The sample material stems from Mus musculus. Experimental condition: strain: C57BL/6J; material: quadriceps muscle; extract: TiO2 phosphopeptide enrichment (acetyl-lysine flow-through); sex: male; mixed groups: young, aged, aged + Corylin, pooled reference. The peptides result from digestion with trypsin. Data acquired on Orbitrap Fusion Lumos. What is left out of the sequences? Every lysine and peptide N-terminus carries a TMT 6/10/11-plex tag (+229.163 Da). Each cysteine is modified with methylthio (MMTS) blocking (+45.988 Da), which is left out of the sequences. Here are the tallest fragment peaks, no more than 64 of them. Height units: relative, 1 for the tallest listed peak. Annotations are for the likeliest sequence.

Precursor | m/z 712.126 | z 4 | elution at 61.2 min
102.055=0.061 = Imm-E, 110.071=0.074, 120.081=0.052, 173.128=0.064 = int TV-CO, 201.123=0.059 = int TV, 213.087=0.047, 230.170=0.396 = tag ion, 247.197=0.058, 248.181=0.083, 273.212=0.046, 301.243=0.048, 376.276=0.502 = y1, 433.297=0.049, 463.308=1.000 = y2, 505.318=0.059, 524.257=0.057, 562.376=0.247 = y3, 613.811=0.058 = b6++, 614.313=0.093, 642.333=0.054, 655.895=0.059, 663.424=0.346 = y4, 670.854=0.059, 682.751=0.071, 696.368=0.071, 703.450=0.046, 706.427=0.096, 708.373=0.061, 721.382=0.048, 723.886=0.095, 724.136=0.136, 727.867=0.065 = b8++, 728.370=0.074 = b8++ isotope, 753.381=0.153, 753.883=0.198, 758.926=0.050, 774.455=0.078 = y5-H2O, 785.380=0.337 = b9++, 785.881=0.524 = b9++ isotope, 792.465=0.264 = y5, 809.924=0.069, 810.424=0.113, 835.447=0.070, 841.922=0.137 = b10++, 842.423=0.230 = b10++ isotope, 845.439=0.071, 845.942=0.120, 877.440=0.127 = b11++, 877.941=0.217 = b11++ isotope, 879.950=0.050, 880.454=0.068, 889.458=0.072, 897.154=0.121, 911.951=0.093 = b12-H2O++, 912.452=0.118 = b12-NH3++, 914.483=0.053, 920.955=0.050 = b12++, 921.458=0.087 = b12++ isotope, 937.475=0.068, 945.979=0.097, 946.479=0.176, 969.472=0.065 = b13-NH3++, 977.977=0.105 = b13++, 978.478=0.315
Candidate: SEM[+15.9949]KM[+15.9949]EIDDLASNVETVSK (confidence 0.99)
Modified residues: oxidation on M3 and oxidation on M5; Molecular formula: C111[13C]12H208N25[15N]3O43S2; Explained intensity: 61%; Protein: Myosin-2 (Myh2, G3UW82); Position in protein: 1229-1247; Neutral mass: 2844.475 Da; Residues whose order the peaks leave open: S1-E6, I7-D8